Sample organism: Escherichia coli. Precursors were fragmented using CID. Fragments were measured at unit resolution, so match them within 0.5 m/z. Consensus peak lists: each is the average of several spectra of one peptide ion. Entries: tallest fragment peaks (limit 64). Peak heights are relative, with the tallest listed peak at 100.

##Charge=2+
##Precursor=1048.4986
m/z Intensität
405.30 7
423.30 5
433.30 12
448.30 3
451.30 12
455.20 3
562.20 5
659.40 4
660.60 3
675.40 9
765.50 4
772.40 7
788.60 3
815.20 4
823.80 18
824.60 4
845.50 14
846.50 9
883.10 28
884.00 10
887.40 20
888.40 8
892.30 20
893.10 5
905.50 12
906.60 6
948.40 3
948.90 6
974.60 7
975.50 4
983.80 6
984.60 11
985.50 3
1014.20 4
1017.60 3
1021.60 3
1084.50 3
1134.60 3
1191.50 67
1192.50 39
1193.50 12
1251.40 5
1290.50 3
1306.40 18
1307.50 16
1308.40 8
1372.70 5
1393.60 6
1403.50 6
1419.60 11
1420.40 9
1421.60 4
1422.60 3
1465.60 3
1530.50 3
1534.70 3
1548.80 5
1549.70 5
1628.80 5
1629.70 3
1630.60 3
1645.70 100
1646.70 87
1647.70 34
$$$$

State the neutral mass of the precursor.
Take the m/z, subtract 1.00728, multiply what remains by 2, and you get 2094.983 Da.

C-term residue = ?
R (arginine).

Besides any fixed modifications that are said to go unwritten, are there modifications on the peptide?
Yes, as follows: carbamidomethylation on C10.

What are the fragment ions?
ion	m/z
a4	423.30
b4-18	433.30
y4	448.30
b4	451.30
y5	562.20
b6-18	659.40
y6	675.40
b7-18	772.40
y7	788.60
y15^2	823.80
y8	845.50
y8 isotope	846.50
y16-18^2	883.10
b8-18	887.40
b8-18 isotope	888.40
y16^2	892.30
b8	905.50
b8 isotope	906.60
y17^2	948.40
y9	974.60
y9 isotope	975.50
y10	1134.60
y11	1191.50
y11 isotope	1192.50
b11	1251.40
b12-18	1290.50
y12	1306.40
y12 isotope	1307.50
a13	1393.60
b13-18	1403.50
y13	1419.60
y13 isotope	1420.40
y14-18	1530.50
b14	1534.70
y14	1548.80
y14 isotope	1549.70
y15-17	1628.80
y15-17 isotope	1629.70
y15	1645.70
y15 isotope	1646.70

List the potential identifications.
EALHPEIDGC(+57.02)EGILNAMAR (confident)

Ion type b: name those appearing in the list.
b4, b8, b11 and b14.

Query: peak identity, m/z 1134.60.
mz=1134.60; ion=y10; description=the last 10 residues (CEGILNAMAR), charge 1+

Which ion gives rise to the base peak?
The ion at m/z 1645.70 is y15, corresponding to the last 15 residues (PEIDGCEGILNAMAR), charge 1+.

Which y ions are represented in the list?
y4, y5, y6, y7, y8, y9, y10, y11, y12, y13, y14, y15, y16 and y17.